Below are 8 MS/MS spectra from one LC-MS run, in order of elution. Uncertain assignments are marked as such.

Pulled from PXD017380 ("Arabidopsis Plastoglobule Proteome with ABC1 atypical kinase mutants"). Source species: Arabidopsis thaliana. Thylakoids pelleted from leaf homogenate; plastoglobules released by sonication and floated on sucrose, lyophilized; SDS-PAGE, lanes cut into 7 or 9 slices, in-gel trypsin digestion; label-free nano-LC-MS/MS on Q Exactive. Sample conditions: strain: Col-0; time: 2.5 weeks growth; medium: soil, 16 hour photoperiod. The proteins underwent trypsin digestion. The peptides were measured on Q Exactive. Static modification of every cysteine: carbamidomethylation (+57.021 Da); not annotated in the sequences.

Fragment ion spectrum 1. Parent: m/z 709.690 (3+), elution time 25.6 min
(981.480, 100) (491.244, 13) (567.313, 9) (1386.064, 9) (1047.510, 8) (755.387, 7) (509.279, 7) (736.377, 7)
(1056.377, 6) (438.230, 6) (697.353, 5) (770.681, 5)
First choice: APPTAAPEPNTVPETSPTGHR
P(correct): 90%
Matched intensity: 83% | Stretches of unproven order: A1-A5, P7-T11, P13-E14, T15-S16, P17-R21
Marked peaks: 567.313 is y5 | 755.387 is y7 | 981.480 is y9 | 491.244 is y9 2+ | 438.230 is b5 | 509.279 is b6 | 1047.510 is b11

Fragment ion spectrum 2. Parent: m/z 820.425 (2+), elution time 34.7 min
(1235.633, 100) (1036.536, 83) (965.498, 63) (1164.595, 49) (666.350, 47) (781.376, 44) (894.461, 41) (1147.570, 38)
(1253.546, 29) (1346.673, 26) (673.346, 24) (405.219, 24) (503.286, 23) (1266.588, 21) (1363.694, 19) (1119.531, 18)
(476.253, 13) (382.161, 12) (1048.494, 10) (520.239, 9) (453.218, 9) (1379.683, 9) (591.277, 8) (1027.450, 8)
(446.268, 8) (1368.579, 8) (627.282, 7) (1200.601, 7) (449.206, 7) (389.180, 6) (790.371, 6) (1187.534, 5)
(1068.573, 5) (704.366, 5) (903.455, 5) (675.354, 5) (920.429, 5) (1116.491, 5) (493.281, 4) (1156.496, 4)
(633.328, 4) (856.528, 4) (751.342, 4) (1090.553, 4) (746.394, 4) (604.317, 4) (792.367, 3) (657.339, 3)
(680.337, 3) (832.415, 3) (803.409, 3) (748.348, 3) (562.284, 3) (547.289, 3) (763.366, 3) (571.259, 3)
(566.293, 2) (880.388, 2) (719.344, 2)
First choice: YLQAQAAIDYGIADK
P(correct): 99%
Matched intensity: 71% | Stretches of unproven order: Y1-L2, I12-K15
Marked peaks: 446.268 is y4 | 503.286 is y5 | 666.350 is y6 | 781.376 is y7 | 894.461 is y8 | 965.498 is y9 | 1036.536 is y10 | 1164.595 is y11 | 1235.633 is y12 | 1363.694 is y13 | 405.219 is b3 | 476.253 is b4 | 604.317 is b5 | 675.354 is b6 | 746.394 is b7 | 763.366 is y7-H2O | 1147.570 is y11-NH3 | 1346.673 is y13-NH3 | 673.346 is y13-H2O 2+ | 657.339 is b6-H2O | 449.206 is internal IDYG

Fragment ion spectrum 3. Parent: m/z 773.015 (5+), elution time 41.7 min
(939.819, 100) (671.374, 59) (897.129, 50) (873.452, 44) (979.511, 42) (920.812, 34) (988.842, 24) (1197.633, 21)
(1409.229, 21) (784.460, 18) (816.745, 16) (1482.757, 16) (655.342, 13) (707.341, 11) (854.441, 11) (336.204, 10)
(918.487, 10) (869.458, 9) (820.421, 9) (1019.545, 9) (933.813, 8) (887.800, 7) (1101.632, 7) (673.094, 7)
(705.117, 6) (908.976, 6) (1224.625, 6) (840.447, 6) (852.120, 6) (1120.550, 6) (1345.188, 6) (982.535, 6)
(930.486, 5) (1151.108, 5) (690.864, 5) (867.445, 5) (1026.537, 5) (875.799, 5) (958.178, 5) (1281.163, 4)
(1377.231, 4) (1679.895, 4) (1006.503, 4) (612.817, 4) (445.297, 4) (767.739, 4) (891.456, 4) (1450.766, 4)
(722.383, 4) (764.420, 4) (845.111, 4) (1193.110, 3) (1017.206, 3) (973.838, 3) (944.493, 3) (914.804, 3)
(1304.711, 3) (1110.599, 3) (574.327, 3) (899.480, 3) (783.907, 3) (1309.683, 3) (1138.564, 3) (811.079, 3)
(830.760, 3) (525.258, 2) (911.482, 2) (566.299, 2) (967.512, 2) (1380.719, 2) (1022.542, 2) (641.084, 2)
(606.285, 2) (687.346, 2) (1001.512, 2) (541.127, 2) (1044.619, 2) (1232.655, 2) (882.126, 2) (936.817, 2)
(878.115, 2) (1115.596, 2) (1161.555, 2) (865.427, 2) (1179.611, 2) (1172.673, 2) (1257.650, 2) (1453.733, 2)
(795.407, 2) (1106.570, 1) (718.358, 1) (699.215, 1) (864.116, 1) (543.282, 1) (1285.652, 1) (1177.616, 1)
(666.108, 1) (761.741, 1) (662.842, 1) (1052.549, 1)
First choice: KPENFAKYQAFELIHARWAM(ox)LGAAGFIIPEALNK
P(correct): 98%
Matched intensity: 60% | Stretches of unproven order: K1-A6, K7-Q9, E30-K34
Marked peaks: 574.327 is y5 | 671.374 is y6 | 784.460 is y7 | 1044.619 is y9 | 1101.632 is y10 | 1172.673 is y11 | 687.346 is b6 | 1106.570 is b9 | 1177.616 is b10 | 662.842 is b11 2+ | 1453.733 is b12 | 783.907 is b13 2+ | 1679.895 is b14 | 840.447 is b14 2+ | 908.976 is b15 2+ | 944.493 is b16 2+ | 1022.542 is b17 2+ | 1115.596 is b18 2+ | 1151.108 is b19 2+ | 767.739 is b19 3+ | 1224.625 is b20 2+ | 816.745 is b20 3+ | 1281.163 is b21 2+ | 854.441 is b21 3+ | 1309.683 is b22 2+ | 873.452 is b22 3+ | 1345.188 is b23 2+ | 897.129 is b23 3+ | 1380.719 is b24 2+ | 920.812 is b24 3+ | 1409.229 is b25 2+ | 939.819 is b25 3+ | 1482.757 is b26 2+ | 988.842 is b26 3+ | 1026.537 is b27 3+ | 718.358 is b12-H2O 2+

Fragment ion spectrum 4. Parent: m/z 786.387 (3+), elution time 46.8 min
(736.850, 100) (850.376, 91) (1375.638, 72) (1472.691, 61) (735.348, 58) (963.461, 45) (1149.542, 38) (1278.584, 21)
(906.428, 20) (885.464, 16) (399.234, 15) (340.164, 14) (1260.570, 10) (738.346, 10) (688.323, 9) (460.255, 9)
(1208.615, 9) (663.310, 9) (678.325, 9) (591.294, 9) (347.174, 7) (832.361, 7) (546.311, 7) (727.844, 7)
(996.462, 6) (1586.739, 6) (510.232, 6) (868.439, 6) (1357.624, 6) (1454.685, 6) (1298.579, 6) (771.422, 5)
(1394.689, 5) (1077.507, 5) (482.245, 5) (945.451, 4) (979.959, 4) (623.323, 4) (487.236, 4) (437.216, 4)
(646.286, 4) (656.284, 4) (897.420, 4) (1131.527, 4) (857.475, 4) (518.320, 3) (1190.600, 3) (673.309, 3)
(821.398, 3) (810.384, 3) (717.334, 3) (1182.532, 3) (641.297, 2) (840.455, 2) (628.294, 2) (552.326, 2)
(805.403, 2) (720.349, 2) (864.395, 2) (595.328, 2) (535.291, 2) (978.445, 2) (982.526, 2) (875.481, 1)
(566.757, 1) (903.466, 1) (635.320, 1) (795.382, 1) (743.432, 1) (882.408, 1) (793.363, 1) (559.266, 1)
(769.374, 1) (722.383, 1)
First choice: LVWFPGANPPEWLDGSMIGDR
P(correct): 99%
Matched intensity: 86% | Stretches of unproven order: L1-W3, P5-A7, I18-R21
Marked peaks: 460.255 is y4 | 591.294 is y5 | 678.325 is y6 | 735.348 is y7 | 850.376 is y8 | 963.461 is y9 | 1149.542 is y10 | 1278.584 is y11 | 1375.638 is y12 | 688.323 is y12 2+ | 1472.691 is y13 | 736.850 is y13 2+ | 1586.739 is y14 | 906.428 is y17 2+ | 979.959 is y18 2+ | 546.311 is b4 | 771.422 is b7 | 885.464 is b8 | 982.526 is b9 | 1208.615 is b11 | 1394.689 is b12 | 717.334 is y7-H2O | 832.361 is y8-H2O | 945.451 is y9-H2O | 1131.527 is y10-H2O | 566.757 is y10-NH3 2+ | 1260.570 is y11-H2O | 1357.624 is y12-H2O | 1454.685 is y13-H2O | 727.844 is y13-H2O 2+ | 897.420 is y17-H2O 2+ | 868.439 is b8-NH3 | 1190.600 is b11-H2O | 743.432 is a7 | 857.475 is a8 | 340.164 is internal PGAN | 437.216 is internal PGANP | 623.323 is internal PPEWL | 641.297 is internal PEWLD | 738.346 is internal PPEWLD

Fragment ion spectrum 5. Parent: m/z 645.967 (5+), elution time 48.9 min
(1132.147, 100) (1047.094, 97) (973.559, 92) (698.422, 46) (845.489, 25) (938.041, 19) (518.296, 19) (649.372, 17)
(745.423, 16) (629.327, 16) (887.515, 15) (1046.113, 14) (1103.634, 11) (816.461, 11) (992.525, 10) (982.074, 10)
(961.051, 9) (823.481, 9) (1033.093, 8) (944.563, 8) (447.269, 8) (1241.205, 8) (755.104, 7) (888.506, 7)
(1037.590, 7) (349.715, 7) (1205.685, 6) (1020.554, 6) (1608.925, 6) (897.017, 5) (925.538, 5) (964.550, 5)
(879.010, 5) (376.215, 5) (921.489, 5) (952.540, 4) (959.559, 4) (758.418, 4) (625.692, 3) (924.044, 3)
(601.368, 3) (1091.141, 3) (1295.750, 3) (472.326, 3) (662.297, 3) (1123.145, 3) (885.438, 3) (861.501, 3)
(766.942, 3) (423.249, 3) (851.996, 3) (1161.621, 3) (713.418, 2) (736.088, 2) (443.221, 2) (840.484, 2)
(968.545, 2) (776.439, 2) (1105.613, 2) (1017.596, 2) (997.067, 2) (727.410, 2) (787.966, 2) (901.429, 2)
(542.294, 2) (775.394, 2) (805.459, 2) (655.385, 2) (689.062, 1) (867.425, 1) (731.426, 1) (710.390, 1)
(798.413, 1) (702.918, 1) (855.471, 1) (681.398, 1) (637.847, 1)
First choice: TAQLQLAEIKHARLAMVAFLGFAVQAAATGK
P(correct): 99%
Matched intensity: 63% | Stretches of unproven order: T1-Q5, A7-E8, K10-H11, A12-M16, V24-Q25, A28-K31
Marked peaks: 376.215 is y4 | 518.296 is y6 | 745.423 is y8 | 816.461 is y9 | 1020.554 is y11 | 997.067 is y20 2+ | 542.294 is b5 | 655.385 is b6 | 855.471 is b8 | 968.545 is b9 | 888.506 is b16 2+ | 938.041 is b17 2+ | 625.692 is b17 3+ | 973.559 is b18 2+ | 649.372 is b18 3+ | 1047.094 is b19 2+ | 1103.634 is b20 2+ | 736.088 is b20 3+ | 1132.147 is b21 2+ | 755.104 is b21 3+ | 1205.685 is b22 2+ | 1241.205 is b23 2+ | 629.327 is y7-NH3 | 727.410 is y8-H2O | 952.540 is y19-H2O 2+ | 964.550 is b18-H2O 2+ | 1123.145 is b21-H2O 2+

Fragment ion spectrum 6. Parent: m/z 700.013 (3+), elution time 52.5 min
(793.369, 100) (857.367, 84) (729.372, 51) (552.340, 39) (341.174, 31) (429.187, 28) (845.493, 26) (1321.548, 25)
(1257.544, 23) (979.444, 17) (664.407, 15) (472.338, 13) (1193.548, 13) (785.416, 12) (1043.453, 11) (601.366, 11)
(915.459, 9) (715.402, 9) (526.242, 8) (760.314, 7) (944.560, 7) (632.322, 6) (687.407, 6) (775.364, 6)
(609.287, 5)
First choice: (ac)-ANLPILLDYWPSM(ox)FGM(ox)R
P(correct): 90%
Matched intensity: 66% | Stretches of unproven order: A1-L6, D8-Y9, S12-M13, F14-R17
Marked peaks: 526.242 is y4 | 760.314 is y6 | 857.367 is y7 | 429.187 is y7 2+ | 1043.453 is y8 | 1321.548 is y10 | 664.407 is b6 | 609.287 is y5-CH4SO | 793.369 is y7-CH4SO | 979.444 is y8-CH4SO | 1257.544 is y10-CH4SO | 552.340 is internal PILLD | 715.402 is internal PILLDY

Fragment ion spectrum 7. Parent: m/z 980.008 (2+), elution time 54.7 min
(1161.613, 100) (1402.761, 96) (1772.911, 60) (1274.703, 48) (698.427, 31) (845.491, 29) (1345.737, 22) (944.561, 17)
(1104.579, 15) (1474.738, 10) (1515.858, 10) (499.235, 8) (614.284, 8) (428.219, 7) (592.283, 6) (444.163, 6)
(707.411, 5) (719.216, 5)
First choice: VSPGSEGLLFHPYLTGER
P(correct): 60%
Marked peaks: 1345.737 is y11 | 1402.761 is y12 | 1772.911 is y16 | 428.219 is b5 | 614.284 is b7

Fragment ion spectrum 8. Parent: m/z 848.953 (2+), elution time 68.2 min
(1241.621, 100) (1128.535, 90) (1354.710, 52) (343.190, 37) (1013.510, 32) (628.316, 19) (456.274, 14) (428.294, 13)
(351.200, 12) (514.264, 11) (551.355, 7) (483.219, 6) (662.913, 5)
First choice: TGALLLDGNTLNYFGK
P(correct): 90%
Matched intensity: 84% | Stretches of unproven order: T1-L4, G8-L11, F14-K16
Marked peaks: 351.200 is y3 | 514.264 is y4 | 628.316 is y5 | 1013.510 is y9 | 1128.535 is y10 | 1241.621 is y11 | 1354.710 is y12 | 456.274 is b5 | 551.355 is b6-H2O